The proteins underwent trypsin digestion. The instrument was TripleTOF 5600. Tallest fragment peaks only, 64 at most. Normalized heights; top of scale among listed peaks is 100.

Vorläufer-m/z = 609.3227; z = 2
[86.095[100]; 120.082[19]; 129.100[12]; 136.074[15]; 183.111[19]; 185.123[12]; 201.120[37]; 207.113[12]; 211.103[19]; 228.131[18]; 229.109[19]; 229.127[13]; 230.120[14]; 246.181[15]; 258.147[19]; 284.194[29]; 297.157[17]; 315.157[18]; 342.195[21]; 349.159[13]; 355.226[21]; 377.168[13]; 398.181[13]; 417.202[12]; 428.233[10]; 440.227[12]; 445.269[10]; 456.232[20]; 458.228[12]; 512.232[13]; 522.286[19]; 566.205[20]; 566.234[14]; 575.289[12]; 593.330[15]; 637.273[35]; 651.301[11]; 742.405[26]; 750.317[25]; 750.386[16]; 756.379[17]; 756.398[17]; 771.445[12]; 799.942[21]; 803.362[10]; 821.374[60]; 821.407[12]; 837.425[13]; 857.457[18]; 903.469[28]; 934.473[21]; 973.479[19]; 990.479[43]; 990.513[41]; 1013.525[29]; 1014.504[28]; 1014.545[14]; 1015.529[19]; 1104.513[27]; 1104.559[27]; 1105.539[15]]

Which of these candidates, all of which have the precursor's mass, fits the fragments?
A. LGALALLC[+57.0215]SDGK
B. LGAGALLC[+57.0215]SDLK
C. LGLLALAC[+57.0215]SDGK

Answer: C, LGLLALAC[+57.0215]SDGK. How many b and y ions match? 3 for A, 2 for B and 7 for C.

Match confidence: near certain, 99%
Fragment assignments:
- imm L/I, 86.095
- b3, 284.194
- y5, 566.234
- y6, 637.273
- y8-H2O, 803.362
- y8, 821.374
- y9, 934.473
- b10, 1014.545
- y11, 1104.559